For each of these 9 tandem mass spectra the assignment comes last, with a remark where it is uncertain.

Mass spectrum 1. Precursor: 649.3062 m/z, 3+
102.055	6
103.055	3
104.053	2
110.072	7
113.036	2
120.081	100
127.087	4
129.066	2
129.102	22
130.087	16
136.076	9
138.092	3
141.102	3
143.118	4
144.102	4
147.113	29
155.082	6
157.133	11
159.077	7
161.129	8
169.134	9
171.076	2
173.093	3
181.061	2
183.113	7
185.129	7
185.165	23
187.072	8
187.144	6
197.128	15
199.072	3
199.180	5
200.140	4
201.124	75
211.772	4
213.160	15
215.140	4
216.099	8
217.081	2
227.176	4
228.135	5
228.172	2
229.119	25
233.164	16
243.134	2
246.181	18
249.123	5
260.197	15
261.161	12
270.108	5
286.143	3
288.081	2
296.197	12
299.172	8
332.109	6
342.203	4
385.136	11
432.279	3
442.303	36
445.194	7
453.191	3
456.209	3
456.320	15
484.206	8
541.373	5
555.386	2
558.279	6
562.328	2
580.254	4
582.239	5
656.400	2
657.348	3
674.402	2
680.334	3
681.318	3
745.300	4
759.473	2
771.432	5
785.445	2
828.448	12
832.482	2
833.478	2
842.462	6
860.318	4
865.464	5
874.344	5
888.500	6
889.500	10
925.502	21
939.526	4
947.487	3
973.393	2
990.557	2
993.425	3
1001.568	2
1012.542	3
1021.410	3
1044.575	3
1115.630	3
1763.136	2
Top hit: DLLSEYDFPGDDVPVIK with an aluminium ion in place of three protons (+23.958 Da); the site is not settled
Chance of being right: 90%
Protein: Elongation factor Tu (tuf, A0A165ATL5)
Labelled peaks: 120.081 Imm-F | 201.124 a2 | 147.113 y1 | 229.119 b2 | 129.102 y1-H2O | 130.087 y1-NH3 | 260.197 y2 | 456.320 y4 | 296.197 VPV internal | 385.136 PGDD internal | 136.076 Imm-Y | 484.206 PGDDV internal | 842.462 y8 | 270.108 PGD internal | 582.239 b5 | 745.300 b6 | 342.203 b3 | 860.318 b7 | 939.526 y9 | 785.445 y7 | 288.081 GDD internal | 555.386 y5

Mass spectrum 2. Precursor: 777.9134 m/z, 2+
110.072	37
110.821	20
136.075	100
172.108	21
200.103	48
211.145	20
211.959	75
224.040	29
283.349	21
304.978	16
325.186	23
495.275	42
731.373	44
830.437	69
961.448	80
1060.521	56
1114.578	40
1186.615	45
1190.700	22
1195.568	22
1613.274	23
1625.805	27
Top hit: QAGIAANVVAE[+14.0157]INDR
Chance of being right: 25%
Other possibilities: QAGIAANVVAEIND[+14.0157]R (10%)
The peaks do not settle the modification site.
Labelled peaks under the best match: 830.437 y7 | 200.103 b2 | 731.373 y6 | 1114.578 y10 | 172.108 a2

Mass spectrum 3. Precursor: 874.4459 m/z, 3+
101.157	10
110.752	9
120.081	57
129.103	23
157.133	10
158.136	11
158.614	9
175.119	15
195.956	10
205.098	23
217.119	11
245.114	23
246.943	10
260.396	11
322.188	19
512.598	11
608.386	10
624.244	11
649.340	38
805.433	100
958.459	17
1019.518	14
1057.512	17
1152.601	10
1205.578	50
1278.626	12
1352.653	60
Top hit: TE[+14.0157]LKNDENVLVFGEDVGVNGGVFR
Chance of being right: 35%
Labelled peaks: 805.433 y8 | 1352.653 y13 | 120.081 Imm-F | 1205.578 y12 | 649.340 y6 | 245.114 b2 | 205.098 FG internal | 322.188 y2 | 1057.512 b9 | 958.459 b8 | 175.119 y1 | 1019.518 y10 | 217.119 a2 | 1152.601 b10-H2O

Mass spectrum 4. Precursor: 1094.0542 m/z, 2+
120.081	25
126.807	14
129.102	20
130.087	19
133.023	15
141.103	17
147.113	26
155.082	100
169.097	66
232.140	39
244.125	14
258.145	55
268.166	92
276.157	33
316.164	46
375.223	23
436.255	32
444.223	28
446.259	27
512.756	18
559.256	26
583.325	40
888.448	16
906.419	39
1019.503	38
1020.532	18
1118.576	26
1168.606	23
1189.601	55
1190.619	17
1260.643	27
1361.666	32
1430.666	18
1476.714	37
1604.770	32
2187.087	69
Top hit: PGLPAFQDTAAVLAEEMAVEK
Chance of being right: 99%
Cleavages seen: 14 of 20
Protein: D-ribose pyranase (rbsD, P36946)
Order taken from the database: P1-G2, P4-A5, D8-T9, A14-M17
Labelled peaks: 155.082 b2 | 268.166 b3 | 2187.087 prec | 169.097 PA internal | 1189.601 y11 | 258.145 y2-H2O | 316.164 PAF internal | 583.325 b6 | 906.419 y8 | 1019.503 y9 | 1476.714 y14 | 276.157 y2 | 436.255 b5 | 1604.770 y15 | 444.223 PAFQ internal | 1260.643 y12 | 446.259 y4 | 1118.576 y10 | 147.113 y1 | 120.081 Imm-F | 375.223 y3 | 1168.606 b12 | 129.102 y1-H2O | 130.087 y1-NH3 | 141.103 PA-CO internal

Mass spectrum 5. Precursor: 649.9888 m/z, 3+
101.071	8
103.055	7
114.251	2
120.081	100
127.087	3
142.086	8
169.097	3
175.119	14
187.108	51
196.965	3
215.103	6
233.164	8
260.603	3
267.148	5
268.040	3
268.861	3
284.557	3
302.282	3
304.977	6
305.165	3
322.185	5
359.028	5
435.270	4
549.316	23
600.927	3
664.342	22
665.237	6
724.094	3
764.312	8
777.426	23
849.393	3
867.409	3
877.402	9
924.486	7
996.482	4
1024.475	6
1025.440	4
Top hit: DVQGQDVLFFIDNIFR with a sodium ion in place of a proton (+21.982 Da) (unlocalised)
Chance of being right: 90%
Protein: ATP synthase subunit beta (atpD, P37809)
Labelled peaks: 120.081 Imm-F | 187.108 a2 | 549.316 y4 | 777.426 y6 | 664.342 y5 | 175.119 y1 | 877.402 b8 | 764.312 b7 | 101.071 Imm-Q | 924.486 y7 | 215.103 b2 | 1024.475 b9 | 322.185 y2 | 996.482 a9 | 435.270 y3 | 305.165 y2-NH3

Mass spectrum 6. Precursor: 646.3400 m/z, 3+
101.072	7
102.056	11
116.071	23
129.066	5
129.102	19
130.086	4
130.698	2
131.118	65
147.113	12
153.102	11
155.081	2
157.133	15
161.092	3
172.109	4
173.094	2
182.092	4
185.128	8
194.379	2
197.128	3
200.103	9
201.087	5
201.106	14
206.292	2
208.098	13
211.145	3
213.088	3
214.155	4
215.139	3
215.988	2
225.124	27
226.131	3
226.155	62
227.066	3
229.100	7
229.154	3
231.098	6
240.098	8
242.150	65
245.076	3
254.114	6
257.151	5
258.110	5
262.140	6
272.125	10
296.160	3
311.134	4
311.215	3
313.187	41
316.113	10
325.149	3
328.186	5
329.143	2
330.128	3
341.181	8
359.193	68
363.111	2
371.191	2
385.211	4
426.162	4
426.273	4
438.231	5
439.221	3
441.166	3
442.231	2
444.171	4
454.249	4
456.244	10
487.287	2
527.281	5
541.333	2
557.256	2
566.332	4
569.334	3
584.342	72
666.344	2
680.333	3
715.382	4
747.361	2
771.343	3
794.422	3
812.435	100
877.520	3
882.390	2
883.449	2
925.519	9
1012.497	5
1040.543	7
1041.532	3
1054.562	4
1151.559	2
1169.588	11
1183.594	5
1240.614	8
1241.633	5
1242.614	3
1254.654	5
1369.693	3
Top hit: not identified

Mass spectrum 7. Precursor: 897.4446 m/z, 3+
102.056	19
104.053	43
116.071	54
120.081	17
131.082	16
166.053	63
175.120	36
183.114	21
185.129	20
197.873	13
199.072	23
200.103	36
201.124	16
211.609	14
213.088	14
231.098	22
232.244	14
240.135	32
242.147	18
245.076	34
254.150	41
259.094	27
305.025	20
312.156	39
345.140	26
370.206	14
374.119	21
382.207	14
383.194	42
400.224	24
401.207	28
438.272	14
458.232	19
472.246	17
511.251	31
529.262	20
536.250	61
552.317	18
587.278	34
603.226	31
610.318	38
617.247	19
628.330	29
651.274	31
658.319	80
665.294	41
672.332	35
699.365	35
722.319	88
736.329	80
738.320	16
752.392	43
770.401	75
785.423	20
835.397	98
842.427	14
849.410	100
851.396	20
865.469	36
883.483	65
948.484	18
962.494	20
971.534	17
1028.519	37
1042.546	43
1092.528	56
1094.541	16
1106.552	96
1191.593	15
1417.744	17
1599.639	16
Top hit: no peptide assigned

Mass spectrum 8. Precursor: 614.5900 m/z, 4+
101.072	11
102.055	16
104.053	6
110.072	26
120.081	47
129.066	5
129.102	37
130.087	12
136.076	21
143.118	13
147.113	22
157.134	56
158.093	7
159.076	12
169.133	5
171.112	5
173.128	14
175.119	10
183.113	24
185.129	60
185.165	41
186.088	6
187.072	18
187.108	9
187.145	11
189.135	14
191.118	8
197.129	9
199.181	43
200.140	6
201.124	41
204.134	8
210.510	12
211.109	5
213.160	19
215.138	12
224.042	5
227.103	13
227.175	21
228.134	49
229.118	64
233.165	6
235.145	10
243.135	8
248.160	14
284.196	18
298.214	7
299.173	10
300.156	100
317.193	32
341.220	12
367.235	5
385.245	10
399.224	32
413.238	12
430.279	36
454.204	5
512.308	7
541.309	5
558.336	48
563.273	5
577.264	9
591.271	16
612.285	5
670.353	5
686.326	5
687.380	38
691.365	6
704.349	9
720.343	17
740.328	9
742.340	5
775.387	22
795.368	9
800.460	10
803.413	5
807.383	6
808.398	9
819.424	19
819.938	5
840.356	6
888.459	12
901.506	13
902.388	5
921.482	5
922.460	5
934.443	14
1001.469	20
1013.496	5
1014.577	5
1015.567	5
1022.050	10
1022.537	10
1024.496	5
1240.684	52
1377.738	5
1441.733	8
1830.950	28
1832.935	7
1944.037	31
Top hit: IDAIVISTQHHPEITLEQIQR[+14.0157]
Chance of being right: 90%
Cleavages seen: 15 of 20
Protein: S-adenosylmethionine synthase (metK, P54419)
Order taken from the database: I1-D2, S7-H10, P12-E13
Labelled peaks: 300.156 b3 | 229.118 b2 | 1240.684 y10 | 558.336 y4 | 201.124 a2 | 687.380 y5 | 430.279 y3 | 399.224 DAIV internal | 317.193 y2 | 1944.037 y16 | 1830.950 y15 | 110.072 Imm-H | 819.424 b15-H2O++ | 284.196 AIV internal | 102.055 Imm-E | 189.135 y1 | 901.506 y7 | 413.238 b4 | 101.072 Imm-Q | 385.245 a4 | 1022.050 y17++ | 800.460 y6 | 1441.733 b13 | 512.308 b5 | 211.109 b2-H2O | 454.204 STQH internal | 819.938 b15-NH3++ | 670.353 y5-NH3 | 1377.738 y11 | 1014.577 y8 | 541.309 y4-NH3

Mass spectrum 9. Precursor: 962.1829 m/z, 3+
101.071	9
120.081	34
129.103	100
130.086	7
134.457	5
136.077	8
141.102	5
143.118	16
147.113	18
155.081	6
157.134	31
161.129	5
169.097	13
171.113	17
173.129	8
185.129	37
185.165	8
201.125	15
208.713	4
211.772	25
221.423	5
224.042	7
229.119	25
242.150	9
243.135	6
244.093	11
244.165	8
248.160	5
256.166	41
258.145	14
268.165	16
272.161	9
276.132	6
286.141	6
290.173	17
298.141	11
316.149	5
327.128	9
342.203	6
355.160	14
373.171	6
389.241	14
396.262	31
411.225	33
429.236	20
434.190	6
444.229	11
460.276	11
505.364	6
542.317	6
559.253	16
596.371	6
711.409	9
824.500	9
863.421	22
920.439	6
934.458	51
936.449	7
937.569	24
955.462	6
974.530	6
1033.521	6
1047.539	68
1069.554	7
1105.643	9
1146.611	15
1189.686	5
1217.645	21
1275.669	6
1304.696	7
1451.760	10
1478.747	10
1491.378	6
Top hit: IDLSLKPGLPAFQDTAAVLAE[+14.0157]EMAVE[+14.0157]K
Chance of being right: 45%
Other possibilities: IDLSLKPGLPAFQDTAAVLAEE[+14.0157]MAVE[+14.0157]K (45%)
The peaks do not settle the modification site.
Protein: D-ribose pyranase (rbsD, P36946)
Labelled peaks under the best match: 129.103 y1-H2O | 1047.539 y9 | 934.458 y8 | 185.129 LA internal | 120.081 Imm-F | 411.225 b4-H2O | 157.134 LA-CO internal | 396.262 LKPG internal | 229.119 b2 | 937.569 b9 | 863.421 y7 | 1217.645 y11 | 429.236 b4 | 147.113 y1 | 171.113 GL internal | 290.173 y2 | 268.165 PGL internal | 559.253 PAFQD internal | 143.118 GL-CO internal | 201.125 a2 | 1146.611 y10 | 389.241 y3 | 169.097 PA internal | 244.093 QD internal | 460.276 y4 | 298.141 DLS-H2O internal | 824.500 b8 | 101.071 Imm-Q | 242.150 AAV internal | 272.161 y2-H2O | 130.086 y1-NH3 | 542.317 b5 | 342.203 b3 | 243.135 VE[+14.0157] internal | 155.081 PG internal | 141.102 PA-CO internal | 316.149 DLS internal

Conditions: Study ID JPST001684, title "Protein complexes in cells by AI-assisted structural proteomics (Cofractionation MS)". The material is from Bacillus subtilis subsp. subtilis str. 168. Cleaved with trypsin. Data acquired on Q Exactive.